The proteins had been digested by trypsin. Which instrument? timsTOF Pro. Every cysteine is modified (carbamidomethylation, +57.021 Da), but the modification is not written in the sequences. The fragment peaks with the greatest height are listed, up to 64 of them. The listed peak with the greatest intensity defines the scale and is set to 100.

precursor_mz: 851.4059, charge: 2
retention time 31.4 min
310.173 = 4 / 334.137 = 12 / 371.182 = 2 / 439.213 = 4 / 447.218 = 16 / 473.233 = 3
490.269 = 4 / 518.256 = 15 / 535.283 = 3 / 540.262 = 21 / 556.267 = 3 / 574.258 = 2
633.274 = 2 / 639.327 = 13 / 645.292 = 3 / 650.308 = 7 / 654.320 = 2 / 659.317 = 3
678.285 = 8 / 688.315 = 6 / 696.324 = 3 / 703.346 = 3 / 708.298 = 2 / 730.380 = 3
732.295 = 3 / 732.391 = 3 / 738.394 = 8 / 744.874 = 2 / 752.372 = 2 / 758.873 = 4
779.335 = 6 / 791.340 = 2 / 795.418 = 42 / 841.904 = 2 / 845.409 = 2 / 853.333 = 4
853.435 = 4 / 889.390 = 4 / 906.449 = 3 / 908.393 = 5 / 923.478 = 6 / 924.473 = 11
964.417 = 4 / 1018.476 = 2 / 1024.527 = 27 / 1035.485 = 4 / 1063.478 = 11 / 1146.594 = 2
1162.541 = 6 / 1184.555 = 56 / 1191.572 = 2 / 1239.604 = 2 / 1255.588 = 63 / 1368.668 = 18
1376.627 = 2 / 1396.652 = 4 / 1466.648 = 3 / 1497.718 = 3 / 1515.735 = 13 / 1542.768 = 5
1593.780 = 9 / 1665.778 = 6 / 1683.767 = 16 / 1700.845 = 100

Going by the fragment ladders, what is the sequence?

Precursor neutral mass is 1700.797 Da (m/z 851.4059, charge state 2+).

The y-ion series, read from the C-terminus, with a start of 19.018 (water plus a proton):
y2 310.173: +291.155 = a gap that could be K + Y
y3 439.213: +129.040 = E
y4 540.262: +101.049 = T
y5 639.327: +99.065 = V
y6 738.394: +99.067 = V
y7 795.418: +57.024 = G
y8 923.478: +128.060 = Q
y9 1024.527: +101.049 = T
y10 1184.555: +160.028 = C(+57.02)
y11 1255.588: +71.033 = A
y12 1368.668: +113.080 = L/I
y13 1515.735: +147.067 = F
Interval from the last y ion to the full peptide (MH+): 186.07 = a gap that could be W, or A + D, or E + G

b ions read from the N-terminal end; the starting point is a proton (1.007):
b? 334.137: +333.130 = a gap that could be F + W, or M(+15.99) + W
b? 447.218: +113.081 = L/I
b? 518.256: +71.038 = A
b? 678.285: +160.029 = C(+57.02)
b? 779.335: +101.050 = T
b? 964.417: +185.082 = a gap that could be A + N, or G + Q
b? 1063.478: +99.061 = V
b? 1162.541: +99.063 = V

What the steps support is <186.07>FLACTQGVVTE<291.155>; they leave the rest open. L = Leu or Ile.

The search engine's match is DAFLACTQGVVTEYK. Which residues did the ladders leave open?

186.07: DA, 186.064 by calculation
291.155: YK, 291.158 by calculation
Peptide mass: 1700.808 Da (calculated).

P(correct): 99%
Annotated peaks:
y2: 310.173
b3: 334.137
y3: 439.213
b4: 447.218
b5: 518.256
y4: 540.262
y5: 639.327
b6: 678.285
y6: 738.394
b7: 779.335
y7: 795.418
b8-H2O: 889.390
y8-NH3: 906.449
y8: 923.478
b9: 964.417
y9: 1024.527
a10: 1035.485
b10: 1063.478
b11: 1162.541
y10: 1184.555
y11: 1255.588
y12: 1368.668
y13-H2O: 1497.718
y13: 1515.735